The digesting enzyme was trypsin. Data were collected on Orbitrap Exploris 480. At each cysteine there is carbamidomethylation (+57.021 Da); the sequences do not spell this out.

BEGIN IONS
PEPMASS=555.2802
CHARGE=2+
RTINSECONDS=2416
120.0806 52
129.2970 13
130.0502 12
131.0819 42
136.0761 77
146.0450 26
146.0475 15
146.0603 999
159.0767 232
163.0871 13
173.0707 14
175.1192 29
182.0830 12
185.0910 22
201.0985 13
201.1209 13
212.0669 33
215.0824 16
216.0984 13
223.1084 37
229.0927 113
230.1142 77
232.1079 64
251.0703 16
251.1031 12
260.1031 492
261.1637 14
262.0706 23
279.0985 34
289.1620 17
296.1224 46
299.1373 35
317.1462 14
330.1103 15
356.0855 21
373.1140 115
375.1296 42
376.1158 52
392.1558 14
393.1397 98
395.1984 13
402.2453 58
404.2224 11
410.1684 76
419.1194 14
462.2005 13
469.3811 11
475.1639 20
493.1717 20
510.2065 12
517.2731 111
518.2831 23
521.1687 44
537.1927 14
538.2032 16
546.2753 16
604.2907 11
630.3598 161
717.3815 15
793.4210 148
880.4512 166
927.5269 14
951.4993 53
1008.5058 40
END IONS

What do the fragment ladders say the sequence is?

The neutral mass calculated from the precursor m/z 555.2802 and charge 2+ is 1108.546 Da.

y ions: C-terminus first, starting mass water plus a proton (19.018):
y1 175.1192: +156.1014 = R
y2 289.1620: +114.0428 = N
y3 402.2453: +113.0833 = L/I
y4 517.2731: +115.0278 = D
y5 630.3598: +113.0867 = L/I
y6 793.4210: +163.0612 = Y
y7 880.4512: +87.0302 = S
y8 951.4993: +71.0481 = A
y9 1008.5058: +57.0065 = G
From the last y ion to the whole peptide (MH+): 101.05 = T

We read the b series from the N-terminus, starting from a proton (1.007):
b2 159.0767: +158.0694 = a gap consistent with A + S, or G + T
b3 230.1142: +71.0375 = A
b4 317.1462: +87.0320 = S

The sequence assigned to this spectrum is TGASYIDLNR, and its computed mass is 1108.551 Da. These steps cannot tell L from I.

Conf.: 99%
Peak identities: 159.0767 -> b2, 880.4512 -> y7, 630.3598 -> y5, 793.4210 -> y6, 517.2731 -> y4, 230.1142 -> b3, 136.0761 -> immonium Y, 402.2453 -> y3, 951.4993 -> y8, 131.0819 -> a2, 1008.5058 -> y9, 299.1373 -> b4-H2O, 175.1192 -> y1, 289.1620 -> y2, 546.2753 -> precursor-H2O++, 317.1462 -> b4, 462.2005 -> b5-H2O, 216.0984 -> int. GAS